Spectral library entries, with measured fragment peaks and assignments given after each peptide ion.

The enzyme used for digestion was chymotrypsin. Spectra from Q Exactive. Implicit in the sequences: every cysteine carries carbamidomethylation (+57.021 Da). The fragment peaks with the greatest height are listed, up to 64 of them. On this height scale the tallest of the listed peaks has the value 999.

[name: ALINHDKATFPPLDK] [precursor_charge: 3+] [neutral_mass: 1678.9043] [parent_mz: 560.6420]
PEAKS
120.081,228 <F immonium>
129.102,169 <y1-H2O>
130.086,120 <y1-NH3>
136.076,41
143.118,43
147.113,112 <y1>
157.134,632 <a2>
159.092,77
166.087,70
171.077,107
173.129,102
182.081,38
183.113,143
185.129,230 <b2>
188.071,159
199.072,77
200.139,139 <internal-KA>
201.124,84
205.098,84
221.128,71
226.119,72
228.134,89 <internal-IN>
235.083,36
244.130,92 <y2-H2O>
252.109,98 <internal-NH>
253.093,101 <internal-HD>
262.140,215 <y2>
285.169,155 <y5++>
292.130,73
315.167,62 <internal-DKA>
326.172,99 <internal-PLD>
328.114,97
367.136,88 <internal-NHD>
390.198,70
423.223,205 <internal-PPLD>
441.234,191
472.277,404 <y4>
480.222,72 <internal-INHD>
551.318,76 <y5-H2O>
552.787,112
567.279,77
569.329,999 <y5>
583.268,36
608.314,35
612.347,68
634.838,73 <y11++>
635.335,77 <y11++ M+1>
664.340,42 <b6>
678.309,81
683.340,64 <y12-NH3++>
691.860,115 <y12++>
700.340,39
716.398,123 <y6>
723.347,89
740.389,39
748.399,158 <y13++>
793.389,35
794.382,102
814.384,37
817.442,78 <y7>
888.488,91 <y8>
895.453,113
927.473,98
1016.576,71 <y9>
Estimated probability: 99%

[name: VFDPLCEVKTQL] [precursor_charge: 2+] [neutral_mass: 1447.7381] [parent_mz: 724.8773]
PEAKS
101.071,79 <Q immonium>
104.054,69
110.072,175
120.081,999 <F immonium>
129.103,358
130.065,56
132.102,69 <y1>
136.076,84
143.118,51
156.076,87
159.092,217
173.129,55
183.149,374 <internal-PL-CO>
185.092,62 <internal-DP-CO>
187.108,58
188.071,158
197.128,63
205.097,73
211.144,209 <internal-PL>
213.086,74 <internal-DP>
216.098,80
219.149,791 <a2>
228.135,44
228.170,68 <internal-VK>
230.113,169 <internal-TQ>
242.150,187 <y2-H2O>
243.134,64 <y2-NH3>
247.145,281 <b2>
260.160,59 <y2>
263.102,152 <internal-FD>
279.134,49
290.080,60 <internal-CE>
326.171,85 <internal-DPL>
349.818,52
349.855,94
349.900,75
361.206,45 <y3>
362.169,313 <b3>
371.176,92 <internal-PLC>
388.153,58
389.149,194 <internal-CEV>
489.302,303 <y4>
500.216,240 <internal-PLCE>
544.295,334 <y9++>
588.370,173 <y5>
599.290,304
600.286,74
615.243,85
618.297,50
714.313,154
717.418,71 <y6>
727.375,92 <internal-PLCEVK>
792.402,66
828.434,53
861.392,68 <b7>
877.445,388 <y7>
957.495,62
1087.579,289 <y9>
1202.595,83 <y10>
Estimated probability: 99%

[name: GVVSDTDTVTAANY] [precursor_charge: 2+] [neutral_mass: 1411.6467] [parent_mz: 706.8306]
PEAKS
115.087,50 <internal-AA-CO>
119.049,91
129.102,922 <a2>
136.076,999 <Y immonium>
143.082,98 <internal-AA>
145.097,128 <internal-TA-CO>
157.097,705 <b2>
159.113,42 <internal-VS-CO>
165.055,324
169.060,42
173.092,213 <internal-TA>
182.081,468 <y1>
183.113,49 <internal-TV-H2O>
186.088,231 <internal-AN>
187.108,154 <internal-VS>
201.124,85 <internal-TV>
211.143,165
216.065,104
217.082,131 <internal-DT>
237.087,160
244.129,93 <internal-TAA>
250.119,106
256.166,360 <b3>
257.125,45 <internal-AAN>
258.108,53
262.071,350
278.114,41 <y2-H2O>
279.098,408 <y2-NH3>
296.125,385 <y2>
298.138,42
304.132,152
318.128,43 <internal-TDT>
343.196,73 <b4>
350.134,106 <y3-NH3>
358.172,48 <internal-TAAN>
359.157,102
367.160,89 <y3>
399.188,106
401.185,92
415.147,99
417.198,44 <internal-TDTV>
419.141,139 <internal-SDTD>
438.202,40 <y4>
470.224,47
502.180,155
504.206,45
514.212,74
518.211,95
520.188,89
541.263,45 <b6-H2O>
559.272,93 <b6>
583.236,82
601.244,187
619.260,159
656.264,46
700.315,78
702.293,102
755.318,90
757.339,194 <b8-H2O>
773.327,86
775.346,163 <b8>
801.357,100
856.400,84 <b9-H2O>
957.442,47
Estimated probability: 99%